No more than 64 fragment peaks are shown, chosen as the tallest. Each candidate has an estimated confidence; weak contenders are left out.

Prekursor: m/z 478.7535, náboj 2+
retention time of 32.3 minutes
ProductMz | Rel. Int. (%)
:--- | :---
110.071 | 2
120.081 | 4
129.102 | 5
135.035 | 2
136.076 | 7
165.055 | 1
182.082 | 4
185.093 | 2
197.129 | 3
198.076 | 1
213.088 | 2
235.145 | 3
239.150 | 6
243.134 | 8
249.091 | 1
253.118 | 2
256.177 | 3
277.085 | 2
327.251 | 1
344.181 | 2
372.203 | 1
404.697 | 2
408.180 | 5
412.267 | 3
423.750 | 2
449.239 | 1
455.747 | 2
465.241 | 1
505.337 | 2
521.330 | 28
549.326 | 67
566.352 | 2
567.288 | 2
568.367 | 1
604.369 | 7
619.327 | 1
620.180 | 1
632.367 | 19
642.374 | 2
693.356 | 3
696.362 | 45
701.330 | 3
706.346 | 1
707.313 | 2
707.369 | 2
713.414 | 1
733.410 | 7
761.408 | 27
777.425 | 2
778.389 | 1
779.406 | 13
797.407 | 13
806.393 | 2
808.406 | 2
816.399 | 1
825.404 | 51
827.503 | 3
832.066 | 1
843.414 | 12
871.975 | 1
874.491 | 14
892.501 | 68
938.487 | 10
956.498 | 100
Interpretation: VRVGHM(+15.99)EL, high, 99%
Chemical formula: C40H69N13O12S
Monoisotopic mass: 955.4909 Da
Precursor mass error: +1.6 ppm
Intensity explained: 64%
Protein match: Dedicator of cytokinesis protein 5 (DOCK5, Q9H7D0)
Location: 301-308
Taxon: Homo sapiens
Precursor neutral mass: 955.492 Da
Stretches of unproven order: V1-R2, V3-G4
Peak identities: y(3) = 408.180; y(6) = 701.330; b(2) = 256.177; b(4) = 412.267; b(5) = 549.326; b(6) = 696.362; b(7) = 825.404; y(2)-18 = 243.134; y(3)-64 = 344.181; b(2)-17 = 239.150; b(6)-64 = 632.367; b(7)-64 = 761.408; b(7)-17^2 = 404.697; a(3) = 327.251; a(5) = 521.330; a(7) = 797.407; precursor = 956.498; immonium H = 110.071

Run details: The sample was taken from Homo sapiens. Conditions of this sample: material: primary tumor tissue (colon); clinical group: colorectal adenocarcinoma; extract: HLA class I peptides (W6/32 immunoprecipitation). Measurement was carried out with no protease digestion. Analysis was carried out on Orbitrap Ascend.